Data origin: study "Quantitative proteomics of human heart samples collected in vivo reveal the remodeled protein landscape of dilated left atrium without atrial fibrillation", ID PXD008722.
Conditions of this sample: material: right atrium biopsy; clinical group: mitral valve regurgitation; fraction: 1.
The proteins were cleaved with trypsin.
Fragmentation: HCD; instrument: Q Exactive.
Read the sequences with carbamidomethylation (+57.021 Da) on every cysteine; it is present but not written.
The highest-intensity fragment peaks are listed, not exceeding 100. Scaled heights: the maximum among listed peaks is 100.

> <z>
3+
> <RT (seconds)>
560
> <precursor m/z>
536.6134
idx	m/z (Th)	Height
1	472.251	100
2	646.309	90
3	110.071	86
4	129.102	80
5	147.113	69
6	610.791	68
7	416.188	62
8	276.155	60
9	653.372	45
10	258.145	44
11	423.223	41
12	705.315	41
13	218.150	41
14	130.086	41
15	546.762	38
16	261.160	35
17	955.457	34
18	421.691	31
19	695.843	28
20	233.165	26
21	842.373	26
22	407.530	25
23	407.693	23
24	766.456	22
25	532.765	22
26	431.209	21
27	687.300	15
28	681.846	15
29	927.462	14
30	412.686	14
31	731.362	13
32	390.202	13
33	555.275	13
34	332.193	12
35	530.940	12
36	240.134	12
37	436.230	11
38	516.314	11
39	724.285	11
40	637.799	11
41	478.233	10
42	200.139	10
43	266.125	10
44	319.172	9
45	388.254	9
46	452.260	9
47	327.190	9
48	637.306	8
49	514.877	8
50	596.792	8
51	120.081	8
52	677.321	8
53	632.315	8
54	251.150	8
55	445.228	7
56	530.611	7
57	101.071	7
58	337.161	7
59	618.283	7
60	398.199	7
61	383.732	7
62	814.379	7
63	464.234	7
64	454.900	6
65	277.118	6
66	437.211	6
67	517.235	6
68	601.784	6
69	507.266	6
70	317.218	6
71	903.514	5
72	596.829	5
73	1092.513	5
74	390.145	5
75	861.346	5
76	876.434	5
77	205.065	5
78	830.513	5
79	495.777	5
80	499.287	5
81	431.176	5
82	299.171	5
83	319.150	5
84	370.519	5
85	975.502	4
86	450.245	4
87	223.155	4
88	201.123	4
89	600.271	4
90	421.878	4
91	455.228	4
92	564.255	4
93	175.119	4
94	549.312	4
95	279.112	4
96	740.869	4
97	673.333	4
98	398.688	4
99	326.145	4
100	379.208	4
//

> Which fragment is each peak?
147.113: y1
218.150: y2
317.218: y3
388.254: y4
516.314: y5
653.372: y6
327.190: y6++
766.456: y7
383.732: y7++
903.514: y8
452.260: y8++
495.777: y9++
596.829: y11++
416.188: b4
517.235: b5
618.283: b6
705.315: b7
842.373: b8
421.691: b8++
955.457: b9
478.233: b9++
1092.513: b10
546.762: b10++
610.791: b11++
646.309: b12++
695.843: b13++
731.362: b14++
129.102: y1-H2O
130.086: y1-NH3
200.139: y2-H2O
201.123: y2-NH3
499.287: y5-NH3
600.271: b6-H2O
687.300: b7-H2O
412.686: b8-H2O++
601.784: b11-H2O++
637.306: b12-H2O++
637.799: b12-NH3++
677.321: a7
814.379: a8
927.462: a9
530.611: prec-H2O+++
530.940: prec-NH3+++
223.155: internal HL-CO
251.150: internal HL
266.125: internal HQ
299.171: internal QAV
326.145: internal TSH
337.161: internal HQA
379.208: internal LHQ
436.230: internal HQAV
450.245: internal LHQA
101.071: imm. Q
110.071: imm. H

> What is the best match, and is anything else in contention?
RGSN[Deamidated]TTSHLHQAVAK - secure

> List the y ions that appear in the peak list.
y1, y2, y3, y4, y5, y6, y7, y8, y9 and y11.

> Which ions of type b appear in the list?
b4, b5, b6, b7, b8, b9, b10, b11, b12, b13 and b14.